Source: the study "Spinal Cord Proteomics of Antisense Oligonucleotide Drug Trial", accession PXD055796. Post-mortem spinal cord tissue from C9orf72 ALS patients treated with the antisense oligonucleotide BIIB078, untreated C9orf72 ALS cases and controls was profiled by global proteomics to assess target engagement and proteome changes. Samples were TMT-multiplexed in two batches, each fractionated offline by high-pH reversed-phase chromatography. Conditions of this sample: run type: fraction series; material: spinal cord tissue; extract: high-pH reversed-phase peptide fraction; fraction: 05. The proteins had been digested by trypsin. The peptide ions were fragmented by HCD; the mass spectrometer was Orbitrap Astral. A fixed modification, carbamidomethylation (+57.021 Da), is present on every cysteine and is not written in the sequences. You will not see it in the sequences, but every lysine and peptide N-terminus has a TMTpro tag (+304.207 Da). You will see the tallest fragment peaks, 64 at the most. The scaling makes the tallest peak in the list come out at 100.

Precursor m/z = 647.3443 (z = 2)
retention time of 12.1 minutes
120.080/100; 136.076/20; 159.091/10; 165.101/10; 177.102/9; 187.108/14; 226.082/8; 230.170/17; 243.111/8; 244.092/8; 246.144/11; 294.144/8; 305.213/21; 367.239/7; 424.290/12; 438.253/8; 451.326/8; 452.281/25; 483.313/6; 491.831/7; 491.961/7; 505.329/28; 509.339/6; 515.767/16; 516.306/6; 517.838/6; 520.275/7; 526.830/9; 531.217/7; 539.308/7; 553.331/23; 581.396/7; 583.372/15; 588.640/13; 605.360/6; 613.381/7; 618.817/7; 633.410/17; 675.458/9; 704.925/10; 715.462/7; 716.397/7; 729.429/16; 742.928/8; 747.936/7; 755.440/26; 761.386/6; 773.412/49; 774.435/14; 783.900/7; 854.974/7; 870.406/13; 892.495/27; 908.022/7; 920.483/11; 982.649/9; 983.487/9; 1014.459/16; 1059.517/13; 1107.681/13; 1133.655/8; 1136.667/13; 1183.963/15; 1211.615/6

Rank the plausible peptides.
1. FTYGFQNI: 98%

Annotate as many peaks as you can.
120.080	imm(F)
773.412	b4
452.281	b1
553.331	b2
305.213	whole tag
136.076	imm(Y)
424.290	a1
920.483	b5
246.144	y2
716.397	b3